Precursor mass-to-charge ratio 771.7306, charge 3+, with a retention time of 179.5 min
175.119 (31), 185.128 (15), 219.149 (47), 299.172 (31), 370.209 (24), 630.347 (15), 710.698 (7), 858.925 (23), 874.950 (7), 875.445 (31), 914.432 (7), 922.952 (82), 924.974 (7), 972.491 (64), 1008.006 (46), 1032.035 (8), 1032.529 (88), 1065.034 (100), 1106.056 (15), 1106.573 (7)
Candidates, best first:
* AINAVQMALRGDGEHFISLDR (prob. 90%)
PTMs: none; Chemical formula: C99H161N31O31S; Theoretical neutral mass: 2312.1695 Da; Precursor mass error: +0.2 ppm; Cleavages seen: 6 of 20; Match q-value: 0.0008; Taxon: Pseudomonas putida; Precursor neutral mass: 2312.170 Da; Order not shown by the fragments: A1-I2, M7-D20
Peak identities:
175.119 31 y1
185.128 15 b2
219.149 47 ?
299.172 31 b3
370.209 24 b4
630.347 15 ?
710.698 7 ?
858.925 23 y15++
874.950 7 ?
875.445 31 ?
914.432 7 y16-NH3++
922.952 82 y16++
924.974 7 ?
972.491 64 y17++
1008.006 46 y18++
1032.035 8 ?
1032.529 88 ?
1065.034 100 y19++
1106.056 15 ?
1106.573 7 ?

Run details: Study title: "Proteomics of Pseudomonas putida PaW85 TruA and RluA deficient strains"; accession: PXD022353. The analysed material came from Pseudomonas putida KT2440. Sample conditions: strain: PaW85 (KT2440 isogenic); material: whole cells; genotype: truA deletion; medium: M9 glucose + casamino acids; time: mid-log phase. Digest: trypsin. The spectra were recorded on LTQ Orbitrap XL.